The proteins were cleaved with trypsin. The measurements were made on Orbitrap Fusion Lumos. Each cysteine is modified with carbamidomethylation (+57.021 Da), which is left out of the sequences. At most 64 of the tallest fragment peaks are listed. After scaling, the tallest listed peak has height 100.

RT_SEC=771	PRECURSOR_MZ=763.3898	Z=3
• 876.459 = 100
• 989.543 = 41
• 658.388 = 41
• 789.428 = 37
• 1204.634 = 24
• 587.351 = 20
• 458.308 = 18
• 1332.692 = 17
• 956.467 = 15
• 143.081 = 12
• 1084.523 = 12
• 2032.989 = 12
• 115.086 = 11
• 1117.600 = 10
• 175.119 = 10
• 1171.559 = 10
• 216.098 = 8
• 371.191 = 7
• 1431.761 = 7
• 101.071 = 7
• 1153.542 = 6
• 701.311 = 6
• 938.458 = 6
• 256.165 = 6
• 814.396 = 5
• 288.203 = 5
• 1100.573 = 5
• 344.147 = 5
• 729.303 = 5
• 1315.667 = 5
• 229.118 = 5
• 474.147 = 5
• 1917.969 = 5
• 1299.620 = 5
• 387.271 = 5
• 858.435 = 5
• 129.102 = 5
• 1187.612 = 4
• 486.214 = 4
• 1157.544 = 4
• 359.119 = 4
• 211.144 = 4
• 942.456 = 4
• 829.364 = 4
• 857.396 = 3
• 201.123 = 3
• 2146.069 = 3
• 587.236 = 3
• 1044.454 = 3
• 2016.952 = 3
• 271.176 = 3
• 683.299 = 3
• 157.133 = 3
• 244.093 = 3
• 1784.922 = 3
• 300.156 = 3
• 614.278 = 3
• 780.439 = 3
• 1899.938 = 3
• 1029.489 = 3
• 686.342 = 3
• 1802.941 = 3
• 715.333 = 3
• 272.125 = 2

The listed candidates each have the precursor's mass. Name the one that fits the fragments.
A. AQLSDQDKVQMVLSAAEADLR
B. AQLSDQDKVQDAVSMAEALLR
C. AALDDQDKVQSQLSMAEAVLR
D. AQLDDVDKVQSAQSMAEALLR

The answer is AALDDQDKVQSQLSMAEAVLR, option C.

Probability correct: 0.99
Peak identities: imm(Q) (101.071); a2 (115.086); b2 (143.081); y1 (175.119); int. LS (201.123); int. QS (216.098); int. LD (229.118); int. DQ (244.093); b3 (256.165); y2-NH3 (271.176); int. AEA (272.125); y2 (288.203); int. ALD (300.156); int. LDD (344.147); int. DDQ (359.119); b4 (371.191); y3 (387.271); y4 (458.308); int. DDQD (474.147); b5 (486.214); y5 (587.351); b6 (614.278); y6 (658.388); a7 (701.311); b7 (729.303); y7 (789.428); b8 (857.396); y8 (876.459); b9-H2O (938.458); b9 (956.467); y9 (989.543); b10 (1084.523); y10-NH3 (1100.573); y10 (1117.600); b11-H2O (1153.542); b11 (1171.559); y11-NH3 (1187.612); y11 (1204.634); b12 (1299.620); y12-NH3 (1315.667); y12 (1332.692); y13 (1431.761); y16-H2O (1784.922); y16 (1802.941); y17 (1917.969); y18 (2032.989); y19 (2146.069)